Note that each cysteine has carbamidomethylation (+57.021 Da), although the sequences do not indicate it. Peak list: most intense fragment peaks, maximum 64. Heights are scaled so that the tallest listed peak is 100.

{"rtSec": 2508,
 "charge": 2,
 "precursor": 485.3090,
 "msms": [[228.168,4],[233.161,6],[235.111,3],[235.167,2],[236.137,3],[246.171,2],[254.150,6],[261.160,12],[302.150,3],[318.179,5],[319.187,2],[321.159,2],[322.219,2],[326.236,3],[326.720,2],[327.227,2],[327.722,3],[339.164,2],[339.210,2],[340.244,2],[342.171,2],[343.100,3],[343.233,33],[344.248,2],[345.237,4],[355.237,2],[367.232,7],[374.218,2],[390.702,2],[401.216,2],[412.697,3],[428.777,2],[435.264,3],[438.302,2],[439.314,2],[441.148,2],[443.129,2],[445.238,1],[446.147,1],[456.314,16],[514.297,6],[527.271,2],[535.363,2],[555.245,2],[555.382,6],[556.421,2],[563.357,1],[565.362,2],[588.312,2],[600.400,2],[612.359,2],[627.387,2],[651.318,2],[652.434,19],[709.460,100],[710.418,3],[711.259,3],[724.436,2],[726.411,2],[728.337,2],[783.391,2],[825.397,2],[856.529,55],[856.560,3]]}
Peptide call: IFGPVLPVK - 0.99
Mods: none
Calculated monoisotopic mass: 968.6059 Da
Precursor error: -2.5 ppm
Source protein: Probable coniferyl aldehyde dehydrogenase (calB, Q9A777)
Species: Caulobacter vibrioides
Termini: one end was not made by the enzyme
Residues whose order the peaks leave open: V8-K9
Matched peaks: {"228.17": "y2-H2O", "233.16": "a2", "254.15": "int GPV", "261.16": "b2", "302.15": "int FGP", "318.18": "b3", "326.72": "y6^2+", "343.23": "y3", "355.24": "y7^2+", "367.23": "int GPVL", "401.22": "int FGPV", "438.30": "y4-H2O", "456.31": "y4", "514.30": "b5", "555.38": "y5", "627.39": "b6", "652.43": "y6", "709.46": "y7", "724.44": "b7", "856.53": "y8"}

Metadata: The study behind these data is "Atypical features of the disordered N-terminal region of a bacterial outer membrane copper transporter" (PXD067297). The biological source of the sample is Caulobacter vibrioides NA1000. Experimental condition: strain: NA1000; medium: PYE. Protein digestion was performed with trypsin. Instrument for these spectra: timsTOF Pro.